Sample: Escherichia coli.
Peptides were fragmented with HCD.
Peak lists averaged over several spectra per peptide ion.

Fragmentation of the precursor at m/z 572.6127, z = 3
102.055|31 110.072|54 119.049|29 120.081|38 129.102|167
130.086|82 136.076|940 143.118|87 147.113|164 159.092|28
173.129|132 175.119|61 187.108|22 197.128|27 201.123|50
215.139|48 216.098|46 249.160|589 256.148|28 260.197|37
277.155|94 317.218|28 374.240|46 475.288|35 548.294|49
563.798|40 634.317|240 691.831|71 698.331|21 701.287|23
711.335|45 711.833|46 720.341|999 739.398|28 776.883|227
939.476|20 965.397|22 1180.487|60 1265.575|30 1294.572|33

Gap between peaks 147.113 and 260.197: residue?
It works out to 113.084, which fits leucine or isoleucine (L/I) (residue mass 113.084).

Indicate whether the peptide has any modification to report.
Yes. Reportable: deamidation on N4.

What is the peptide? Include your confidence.
YIGN[Deamidated]GDRAETYTGGLK
Estimated probability: 99%
Close rivals: nothing close

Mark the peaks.
y1	147.11
y2	260.20
y3	317.22
y4	374.24
y5	475.29
y7	739.40
y9	939.48
y10++	548.29
y12++	634.32
y13++	691.83
y14++	720.34
y15++	776.88
b2	277.16
y1-H2O	129.10
y1-NH3	130.09
y14-H2O++	711.34
y14-NH3++	711.83
a2	249.16
int. TGG	216.10
imm(E)	102.06
imm(Y)	136.08